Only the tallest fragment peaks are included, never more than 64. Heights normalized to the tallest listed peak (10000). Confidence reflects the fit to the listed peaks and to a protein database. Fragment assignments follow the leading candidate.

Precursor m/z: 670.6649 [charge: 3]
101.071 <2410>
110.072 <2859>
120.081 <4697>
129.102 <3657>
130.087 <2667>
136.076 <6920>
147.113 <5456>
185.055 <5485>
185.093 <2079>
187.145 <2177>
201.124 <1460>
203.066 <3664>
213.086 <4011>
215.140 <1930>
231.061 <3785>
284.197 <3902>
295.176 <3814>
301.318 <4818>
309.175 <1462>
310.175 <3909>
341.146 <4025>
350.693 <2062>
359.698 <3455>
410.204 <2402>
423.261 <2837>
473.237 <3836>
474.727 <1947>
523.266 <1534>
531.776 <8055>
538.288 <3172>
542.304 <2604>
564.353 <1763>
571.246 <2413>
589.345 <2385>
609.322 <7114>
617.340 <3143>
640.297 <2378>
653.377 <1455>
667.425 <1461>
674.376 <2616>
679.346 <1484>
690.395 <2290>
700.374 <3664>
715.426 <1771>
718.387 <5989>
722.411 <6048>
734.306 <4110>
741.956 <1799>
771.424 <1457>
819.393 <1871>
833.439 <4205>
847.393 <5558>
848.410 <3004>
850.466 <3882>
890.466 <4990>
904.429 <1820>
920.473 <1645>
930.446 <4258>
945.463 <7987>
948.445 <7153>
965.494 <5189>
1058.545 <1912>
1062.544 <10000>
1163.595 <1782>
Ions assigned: 147.113 = y_1; 310.175 = y_2; 423.261 = y_3; 538.288 = y_4; 609.322 = y_5; 722.411 = y_6; 850.466 = y_7; 965.494 = y_8; 1062.544 = y_9; 531.776 = y_9++; 1163.595 = y_10; 890.466 = y_15++; 231.061 = b_2; 571.246 = b_5; 734.306 = b_6; 847.393 = b_7; 948.445 = b_8; 474.727 = b_8++; 129.102 = y_1-H2O; 130.087 = y_1-NH3; 833.439 = y_7-NH3; 523.266 = y_9-NH3++; 203.066 = a_2; 185.093 = int(PS); 187.145 = int(IT-CO); 213.086 = int(DP); 215.140 = int(IT); 341.146 = int(PDQ); 617.340 = int(PSRYI); 640.297 = int(PDQLAD); 718.387 = int(PSRYIT); 101.071 = Q immonium; 136.076 = Y immonium
Best hit: DDPSRYITPDQLADLYK
Probability: 0.99
Mods: none
Calculated monoisotopic mass: 2008.9742 Da
Error: -0.7 ppm
Cleavages seen: 13 of 16
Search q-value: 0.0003
Protein match: Alpha-enolase (Eno1, P17182)
Organism: Mus musculus
Residues whose order the peaks leave open: P3-R5

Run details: The sample was taken from Mus musculus. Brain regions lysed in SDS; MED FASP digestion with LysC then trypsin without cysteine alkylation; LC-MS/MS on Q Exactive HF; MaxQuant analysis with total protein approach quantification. Sample details: strain: C57BL/10J; extract: SDS lysate, MED FASP LysC and trypsin digest. Enzyme: trypsin. How were the spectra acquired? On Q Exactive HF, using HCD.